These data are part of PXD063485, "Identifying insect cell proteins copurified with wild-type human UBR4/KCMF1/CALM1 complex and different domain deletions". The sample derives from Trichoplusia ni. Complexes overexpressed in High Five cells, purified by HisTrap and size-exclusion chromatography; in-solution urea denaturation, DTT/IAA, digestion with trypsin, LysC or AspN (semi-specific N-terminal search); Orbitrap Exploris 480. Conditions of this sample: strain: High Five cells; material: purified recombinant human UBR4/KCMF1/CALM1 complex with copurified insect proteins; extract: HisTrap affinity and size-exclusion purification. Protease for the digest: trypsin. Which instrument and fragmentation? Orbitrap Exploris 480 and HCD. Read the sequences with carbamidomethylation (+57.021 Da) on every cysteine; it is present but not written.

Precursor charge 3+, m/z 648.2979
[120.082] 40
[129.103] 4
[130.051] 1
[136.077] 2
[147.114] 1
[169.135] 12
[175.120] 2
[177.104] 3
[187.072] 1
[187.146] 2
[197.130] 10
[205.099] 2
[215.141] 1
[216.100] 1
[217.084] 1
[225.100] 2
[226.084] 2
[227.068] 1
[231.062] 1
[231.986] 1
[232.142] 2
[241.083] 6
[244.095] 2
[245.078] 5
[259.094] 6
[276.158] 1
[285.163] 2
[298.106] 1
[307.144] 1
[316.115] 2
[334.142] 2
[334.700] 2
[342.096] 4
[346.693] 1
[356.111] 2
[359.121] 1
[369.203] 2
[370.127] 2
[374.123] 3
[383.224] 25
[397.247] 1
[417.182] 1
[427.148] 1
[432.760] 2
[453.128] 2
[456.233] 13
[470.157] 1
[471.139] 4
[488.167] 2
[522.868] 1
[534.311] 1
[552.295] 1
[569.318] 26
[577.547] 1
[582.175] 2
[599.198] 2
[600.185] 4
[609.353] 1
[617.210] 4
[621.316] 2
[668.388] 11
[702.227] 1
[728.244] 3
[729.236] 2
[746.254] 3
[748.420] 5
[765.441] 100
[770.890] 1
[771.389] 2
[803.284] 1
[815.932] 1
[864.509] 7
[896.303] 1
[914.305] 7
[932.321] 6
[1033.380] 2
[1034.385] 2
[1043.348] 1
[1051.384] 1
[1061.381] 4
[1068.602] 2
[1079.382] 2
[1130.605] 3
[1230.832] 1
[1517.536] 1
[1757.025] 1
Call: QDDEEEEGFVPVISHGR (secure, 99%)
Bond coverage: 15 of 16
Protein: La-related protein 1-like (LOC113508673, A0A7E5X2W4)
Organism: Trichoplusia ni
Observed mass: 1941.872 Da
Order not shown by the fragments: Q1-D2
Fragment ions: 120.08 F immonium | 169.14 int VP-28 | 175.12 y1 | 177.10 int GF-28 | 187.07 int EG | 197.13 int VP | 205.10 int GF | 216.10 a2 | 217.08 int DE-28 | 225.10 int SH | 226.08 b2-18 | 227.07 b2-17 | 231.06 int DD | 232.14 y2 | 241.08 int EE-18 | 244.10 b2 | 245.08 int DE | 259.09 int EE | 276.16 y5-18(2+) | 285.16 y5(2+) | 298.11 int EEG-18 | 316.12 int EEG | 334.14 int EGF | 334.70 y6(2+) | 342.10 b3-17 | 356.11 int DEE-18 | 359.12 b3 | 369.20 y3 | 374.12 int DEE | 383.22 y7(2+) | 397.25 int PVIS | 432.76 y8(2+) | 456.23 y4 | 470.16 b4-18 | 471.14 b4-17 | 488.17 b4 | 534.31 int PVISH | 552.30 y5-17 | 569.32 y5 | 599.20 b5-18 | 600.19 b5-17 | 617.21 b5 | 668.39 y6 | 728.24 b6-18 | 746.25 b6 | 748.42 y7-17 | 765.44 y7 | 864.51 y8 | 914.31 b8-18 | 932.32 b8 | 1051.38 a9 | 1061.38 b9-18 | 1068.60 y10 | 1079.38 b9